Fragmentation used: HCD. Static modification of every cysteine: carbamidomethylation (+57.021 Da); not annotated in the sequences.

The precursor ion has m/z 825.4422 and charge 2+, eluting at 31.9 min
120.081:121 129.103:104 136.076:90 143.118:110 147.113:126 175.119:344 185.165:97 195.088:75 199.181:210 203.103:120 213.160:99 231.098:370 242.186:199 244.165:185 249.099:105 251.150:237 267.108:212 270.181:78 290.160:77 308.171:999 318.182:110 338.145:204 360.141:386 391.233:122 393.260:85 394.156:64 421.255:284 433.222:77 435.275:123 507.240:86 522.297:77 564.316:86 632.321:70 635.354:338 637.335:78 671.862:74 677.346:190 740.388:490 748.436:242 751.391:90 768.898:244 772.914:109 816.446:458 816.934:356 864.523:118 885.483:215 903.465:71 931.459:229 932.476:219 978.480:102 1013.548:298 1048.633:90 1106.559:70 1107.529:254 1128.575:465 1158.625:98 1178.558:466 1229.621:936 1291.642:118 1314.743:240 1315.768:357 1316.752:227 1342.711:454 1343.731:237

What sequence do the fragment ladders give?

For the precursor at m/z 825.4422 in charge state 2+, the neutral mass is 1648.870 Da.

The y series is read from the C-terminus and starts from water plus a proton (19.018):
y1 175.119: +156.101 = R
y3 435.275: +260.156 = a gap that could be F + L/I
y4 564.316: +129.041 = E
y5 635.354: +71.038 = A
y6 748.436: +113.082 = L/I
y7 885.483: +137.047 = H
y8 1013.548: +128.065 = Q
y9 1128.575: +115.027 = D
y10 1229.621: +101.046 = T
y11 1342.711: +113.090 = L/I
Subtract the last y ion from the whole peptide (MH+): 307.17 = a stretch of undetermined residues

The b-ion series, read from the N-terminus, with a start of 1.007 (one proton):
b 308.171: +307.164 = a stretch of undetermined residues
b 421.255: +113.084 = L/I
b 522.297: +101.042 = T
b 637.335: +115.038 = D

That gives {307.164}LTDQHLAE{260.156}R; these steps do not settle the rest. Leu and Ile weigh the same, so both are written L.

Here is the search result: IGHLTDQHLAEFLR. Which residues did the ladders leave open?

The gap of 307.164 is IGH, calculated 307.164.
The gap of 260.156 is FL, calculated 260.152.
The whole peptide comes to 1648.869 Da, against 1648.870 measured.

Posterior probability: 0.99
Fragment ions: 308.171 [b3+] | 1229.621 [y10+] | 740.388 [y12++] | 1128.575 [y9+] | 816.446 [prec-H2O++] | 1342.711 [y11+] | 816.934 [prec-NH3++] | 175.119 [y1+] | 635.354 [y5+] | 1013.548 [y8+] | 421.255 [b4+] | 768.898 [y13++] | 748.436 [y6+] | 251.150 [int. HL] | 885.483 [y7+] | 435.275 [y3+] | 120.081 [imm F] | 143.118 [a2+] | 564.316 [y4+] | 393.260 [a4+] | 637.335 [b6+] | 522.297 [b5+] | 290.160 [b3-H2O+] | 195.088 [int. GH] | 671.862 [y11++]